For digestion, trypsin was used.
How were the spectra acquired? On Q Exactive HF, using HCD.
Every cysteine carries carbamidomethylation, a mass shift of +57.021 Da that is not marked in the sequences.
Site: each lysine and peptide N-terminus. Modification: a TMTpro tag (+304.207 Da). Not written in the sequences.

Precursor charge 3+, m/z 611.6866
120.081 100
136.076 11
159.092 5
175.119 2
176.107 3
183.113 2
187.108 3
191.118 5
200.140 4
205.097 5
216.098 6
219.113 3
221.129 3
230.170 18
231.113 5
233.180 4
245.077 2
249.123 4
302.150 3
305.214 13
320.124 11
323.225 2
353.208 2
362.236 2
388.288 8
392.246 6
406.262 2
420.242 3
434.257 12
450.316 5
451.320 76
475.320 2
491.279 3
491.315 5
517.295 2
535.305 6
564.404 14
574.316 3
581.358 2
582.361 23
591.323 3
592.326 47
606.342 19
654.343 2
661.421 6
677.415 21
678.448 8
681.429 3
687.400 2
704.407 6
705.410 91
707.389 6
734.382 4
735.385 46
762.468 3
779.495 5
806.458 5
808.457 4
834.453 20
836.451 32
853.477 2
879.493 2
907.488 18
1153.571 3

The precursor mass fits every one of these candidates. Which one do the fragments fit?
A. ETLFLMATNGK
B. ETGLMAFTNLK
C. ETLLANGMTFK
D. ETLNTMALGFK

B, peptide ETGLMAFTNLK.

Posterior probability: 99%
Identified fragments: 120.081 = Imm-F; 191.118 = int(AF-CO); 216.098 = int(TN); 219.113 = int(AF); 221.129 = int(FT-CO); 231.113 = int(FT-H2O); 249.123 = int(FT); 305.214 = tag ion; 406.262 = a1; 434.257 = b1; 451.320 = y1; 517.295 = b2-H2O; 535.305 = b2; 564.404 = y2; 574.316 = b3-H2O; 592.326 = b3; 661.421 = y3-NH3; 677.415 = a4; 678.448 = y3; 687.400 = b4-H2O; 705.410 = b4; 762.468 = y4-NH3; 779.495 = y4; 808.457 = a5; 836.451 = b5; 879.493 = a6; 907.488 = b6
Apparently also in the isolation window: SVDEVFGDVMK [z=3] - 491.315 = b2; 582.361 = y2; 606.342 = b3; 681.429 = y3; 735.385 = b4; 834.453 = b5; 853.477 = y5; 1153.571 = b8